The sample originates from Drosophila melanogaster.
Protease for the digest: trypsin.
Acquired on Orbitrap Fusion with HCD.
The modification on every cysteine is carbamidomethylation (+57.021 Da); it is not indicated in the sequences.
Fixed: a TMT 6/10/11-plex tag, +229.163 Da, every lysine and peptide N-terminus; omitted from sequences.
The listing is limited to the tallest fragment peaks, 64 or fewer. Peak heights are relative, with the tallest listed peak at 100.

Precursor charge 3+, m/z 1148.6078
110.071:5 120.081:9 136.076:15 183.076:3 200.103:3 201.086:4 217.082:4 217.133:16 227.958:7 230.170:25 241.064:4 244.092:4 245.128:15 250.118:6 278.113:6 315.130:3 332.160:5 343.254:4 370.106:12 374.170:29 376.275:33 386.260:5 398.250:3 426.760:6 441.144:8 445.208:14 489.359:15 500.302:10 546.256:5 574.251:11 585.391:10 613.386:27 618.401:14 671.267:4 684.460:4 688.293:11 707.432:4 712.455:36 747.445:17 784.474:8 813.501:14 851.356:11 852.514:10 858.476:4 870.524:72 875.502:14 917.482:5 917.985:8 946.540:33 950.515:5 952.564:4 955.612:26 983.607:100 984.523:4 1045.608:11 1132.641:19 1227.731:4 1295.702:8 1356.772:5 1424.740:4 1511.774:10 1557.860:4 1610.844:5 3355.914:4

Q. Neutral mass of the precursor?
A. The neutral mass is 3442.802 Da, from (m/z − 1.00728) × 3.

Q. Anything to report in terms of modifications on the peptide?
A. None to report.

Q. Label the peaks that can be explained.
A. b(8) at 983.61, b(7) at 870.52, b(5) at 712.46, y(1) at 376.28, y(6) at 946.54, internal PFE at 374.17, b(4) at 613.39, a(8) at 955.61, whole tag at 230.17, y(8) at 1132.64, y(4) at 747.45, internal PF-CO at 217.13, internal PF at 245.13, Y immonium at 136.08, y(2) at 489.36, internal PFEA at 445.21, y(3) at 618.40, b(6) at 813.50, y(5) at 875.50, internal PFEAEN at 688.29, internal PFEAE at 574.25, y(7) at 1045.61, b(3) at 500.30, a(4) at 585.39, y(11) at 1511.77, b(7)-H2O at 852.51, F immonium at 120.08, y(9) at 1295.70, internal NY-CO at 250.12, internal NY at 278.11, b(2) at 386.26, y(12) at 1610.84, b(11) at 1356.77, y(5)-NH3 at 858.48, a(5) at 684.46, internal EN at 244.09, b(10) at 1227.73, internal SE at 217.08, y(10) at 1424.74, internal EA at 201.09, internal AQ at 200.10, internal EA-H2O at 183.08, internal AEN at 315.13

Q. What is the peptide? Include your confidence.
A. GVNLVTGIPFEAENYVSEYSVAQEELK
Estimated probability: 99%

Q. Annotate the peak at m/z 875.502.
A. Peak m/z 875.502 -> y(5): the last 5 residues (QEELK), charge 1+.